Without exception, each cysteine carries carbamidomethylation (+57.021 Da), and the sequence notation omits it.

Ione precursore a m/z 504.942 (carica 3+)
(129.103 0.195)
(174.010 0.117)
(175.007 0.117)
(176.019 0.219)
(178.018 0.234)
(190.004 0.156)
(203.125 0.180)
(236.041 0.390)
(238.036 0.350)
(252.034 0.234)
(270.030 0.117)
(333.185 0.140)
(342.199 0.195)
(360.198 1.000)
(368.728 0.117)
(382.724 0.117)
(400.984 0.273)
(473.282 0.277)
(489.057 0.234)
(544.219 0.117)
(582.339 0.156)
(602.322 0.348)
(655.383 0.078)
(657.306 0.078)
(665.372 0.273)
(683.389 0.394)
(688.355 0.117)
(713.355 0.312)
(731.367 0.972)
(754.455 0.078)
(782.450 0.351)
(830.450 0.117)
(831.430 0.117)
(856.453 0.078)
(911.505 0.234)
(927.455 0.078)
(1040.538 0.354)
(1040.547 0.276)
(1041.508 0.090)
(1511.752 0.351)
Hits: {"RPLSQTVEELGAGR": 0.90}
Modified residues: none
Theoretical neutral mass: 1511.8056 Da
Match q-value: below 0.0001
Observed mass: 1511.804 Da
Order taken from the database: R1-Q5, G11-R14
Matched peaks: b(6)-H2O 2+ at 333.185, b(6) 2+ at 342.199, y(4) at 360.198, b(7)-H2O 2+ at 382.724, y(5) at 473.282, b(5) at 582.339, y(6) at 602.322, b(6)-H2O at 665.372, b(6) at 683.389, y(7)-H2O at 713.355, y(7) at 731.367, a(7) at 754.455, b(7) at 782.450, y(8) at 830.450, b(8) at 911.505, b(9) at 1040.538

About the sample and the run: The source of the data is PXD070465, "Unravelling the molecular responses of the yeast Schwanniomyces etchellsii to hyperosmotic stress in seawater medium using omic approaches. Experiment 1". The sample: organism: Schwanniomyces etchellsii; strain: CECT 11406; material: yeast cells. Cleavage enzyme: trypsin. MS instrument: TripleTOF 6600+.